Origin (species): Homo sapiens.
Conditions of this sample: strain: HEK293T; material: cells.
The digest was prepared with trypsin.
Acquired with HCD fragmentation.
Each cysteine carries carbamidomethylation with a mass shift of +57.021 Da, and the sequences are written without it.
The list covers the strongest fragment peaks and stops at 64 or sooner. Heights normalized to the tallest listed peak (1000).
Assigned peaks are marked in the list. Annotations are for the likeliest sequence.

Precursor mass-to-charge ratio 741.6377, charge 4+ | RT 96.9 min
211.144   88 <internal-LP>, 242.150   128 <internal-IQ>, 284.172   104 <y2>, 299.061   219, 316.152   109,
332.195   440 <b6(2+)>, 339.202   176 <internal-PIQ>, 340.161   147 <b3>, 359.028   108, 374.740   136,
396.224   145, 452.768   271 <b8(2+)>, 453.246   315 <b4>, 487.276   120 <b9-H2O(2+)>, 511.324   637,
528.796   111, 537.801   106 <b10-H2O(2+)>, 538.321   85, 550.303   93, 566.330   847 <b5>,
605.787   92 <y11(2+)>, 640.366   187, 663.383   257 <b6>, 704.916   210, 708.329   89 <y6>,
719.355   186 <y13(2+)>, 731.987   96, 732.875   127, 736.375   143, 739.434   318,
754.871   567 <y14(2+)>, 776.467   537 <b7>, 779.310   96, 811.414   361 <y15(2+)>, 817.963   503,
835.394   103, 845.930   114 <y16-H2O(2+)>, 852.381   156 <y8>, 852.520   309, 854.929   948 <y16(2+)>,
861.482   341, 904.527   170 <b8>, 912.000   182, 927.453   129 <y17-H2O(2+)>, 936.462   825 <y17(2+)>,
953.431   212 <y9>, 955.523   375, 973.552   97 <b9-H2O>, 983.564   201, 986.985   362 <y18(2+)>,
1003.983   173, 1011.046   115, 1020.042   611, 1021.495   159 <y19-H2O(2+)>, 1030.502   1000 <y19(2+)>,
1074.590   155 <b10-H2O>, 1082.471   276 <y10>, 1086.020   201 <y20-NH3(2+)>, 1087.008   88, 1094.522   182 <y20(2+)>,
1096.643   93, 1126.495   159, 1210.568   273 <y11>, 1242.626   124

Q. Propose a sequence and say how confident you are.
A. TTHLLPIQSTYSLANIKETGSSSSYHK (very high)
Looks chimeric with: SVESTSPEPSKIMLVEPPVAK, 3+, precursor 742.40. Ions: b3 316.152, y5 511.324, y6 640.366, y7 739.434, y8 852.520, y9 983.564, y10 1096.643, b12 1242.626